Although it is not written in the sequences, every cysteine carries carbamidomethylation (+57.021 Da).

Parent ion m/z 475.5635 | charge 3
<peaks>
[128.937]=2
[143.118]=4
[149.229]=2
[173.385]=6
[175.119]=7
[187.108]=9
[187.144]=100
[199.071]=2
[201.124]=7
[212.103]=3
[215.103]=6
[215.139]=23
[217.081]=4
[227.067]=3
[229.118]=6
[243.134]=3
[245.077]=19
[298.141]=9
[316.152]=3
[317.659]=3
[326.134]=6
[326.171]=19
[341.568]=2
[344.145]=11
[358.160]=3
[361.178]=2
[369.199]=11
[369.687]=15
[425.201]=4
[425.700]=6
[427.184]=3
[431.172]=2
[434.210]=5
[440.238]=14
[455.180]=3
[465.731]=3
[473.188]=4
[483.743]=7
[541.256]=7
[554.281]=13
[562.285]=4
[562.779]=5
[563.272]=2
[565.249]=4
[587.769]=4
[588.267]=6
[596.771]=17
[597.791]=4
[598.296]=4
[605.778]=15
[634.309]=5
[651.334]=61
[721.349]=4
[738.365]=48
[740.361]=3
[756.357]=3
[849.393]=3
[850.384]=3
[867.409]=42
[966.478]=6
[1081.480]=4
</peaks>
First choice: TLEDVESPNAGHR, 0.99
Molecular formula: C58H93N19O23 | Intensity explained: 87% | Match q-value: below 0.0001 | Precursor neutral mass: 1423.669 Da | Order not fixed by the main ion series: T1-L2, G11-H12
Peak identities:
175.119	y1
187.108	DV-28 internal
187.144	a2
199.071	ES-18 internal
201.124	VE-28 internal
212.103	PN internal
215.103	DV internal
215.139	b2
217.081	ES internal
227.067	ED-18 internal
229.118	VE internal
243.134	LE internal
245.077	ED internal
298.141	VES-18 internal
316.152	VES internal
317.659	y6-17^2+
326.134	EDV-18 internal
326.171	y6^2+
344.145	EDV internal
358.160	LED internal
369.199	y3
369.687	y7^2+
425.201	y8-18^2+
434.210	y8^2+
440.238	y4
473.188	EDVE internal
483.743	y9^2+
541.256	y10^2+
554.281	y5
596.771	y11-18^2+
605.778	y11^2+
634.309	y6-17
651.334	y6
738.365	y7
849.393	y8-18
850.384	y8-17
867.409	y8
966.478	y9

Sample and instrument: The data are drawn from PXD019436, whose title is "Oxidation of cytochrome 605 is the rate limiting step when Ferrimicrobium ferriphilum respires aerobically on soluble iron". The biological material was derived from Ferrimicrobium acidiphilum DSM 19497. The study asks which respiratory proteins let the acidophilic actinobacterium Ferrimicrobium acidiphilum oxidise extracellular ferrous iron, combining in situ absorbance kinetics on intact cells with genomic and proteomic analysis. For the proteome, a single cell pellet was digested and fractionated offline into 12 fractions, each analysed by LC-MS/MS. Sample conditions: strain: DSM 19497; material: cells. Proteins were subjected to digestion with trypsin. Fragmentation was carried out by HCD, with Orbitrap Fusion as the instrument.